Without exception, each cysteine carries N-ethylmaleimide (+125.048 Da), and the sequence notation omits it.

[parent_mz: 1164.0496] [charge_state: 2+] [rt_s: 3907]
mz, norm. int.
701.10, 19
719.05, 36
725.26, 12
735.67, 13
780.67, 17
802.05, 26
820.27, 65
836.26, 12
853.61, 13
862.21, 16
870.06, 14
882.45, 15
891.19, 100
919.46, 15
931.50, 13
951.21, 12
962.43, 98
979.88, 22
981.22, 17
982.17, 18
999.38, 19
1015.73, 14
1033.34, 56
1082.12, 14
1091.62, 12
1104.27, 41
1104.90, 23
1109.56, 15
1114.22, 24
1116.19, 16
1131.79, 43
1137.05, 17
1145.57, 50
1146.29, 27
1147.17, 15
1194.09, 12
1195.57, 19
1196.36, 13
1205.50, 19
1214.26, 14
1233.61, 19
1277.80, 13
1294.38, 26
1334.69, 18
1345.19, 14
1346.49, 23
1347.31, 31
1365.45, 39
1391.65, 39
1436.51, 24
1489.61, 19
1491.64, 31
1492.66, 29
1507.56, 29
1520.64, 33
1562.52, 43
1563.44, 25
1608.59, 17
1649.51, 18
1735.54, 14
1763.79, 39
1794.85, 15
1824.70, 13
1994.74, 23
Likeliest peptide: SYVDVNEEGTEAAAATGESISVK
Confidence: high
PTMs: none; Monoisotopic mass: 2326.0812 Da; Bonds covered: 13 of 22; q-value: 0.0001; Protein: Serpin B11 (Serpinb11, Q9CQV3); Position in protein: 332-354; Observed mass: 2326.085 Da; Order not fixed by the main ion series: S1-V5, G17-I20, S21-K23
Peak identities: 719.05 y7; 820.27 y8; 882.45 y18^2; 891.19 y9; 962.43 y10; 1033.34 y11; 1104.27 y12; 1205.50 b11-18; 1233.61 y13; 1294.38 b12; 1334.69 y14; 1365.45 b13; 1391.65 y15; 1436.51 b14; 1489.61 b15-18; 1507.56 b15; 1520.64 y16; 1608.59 b16; 1649.51 y17; 1763.79 y18; 1994.74 b20

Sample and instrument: Digestion of the proteins employed trypsin. Tandem mass spectra were obtained on Orbitrap Fusion Lumos by means of CID fragmentation. Fragment m/z values are accurate only to about 0.5.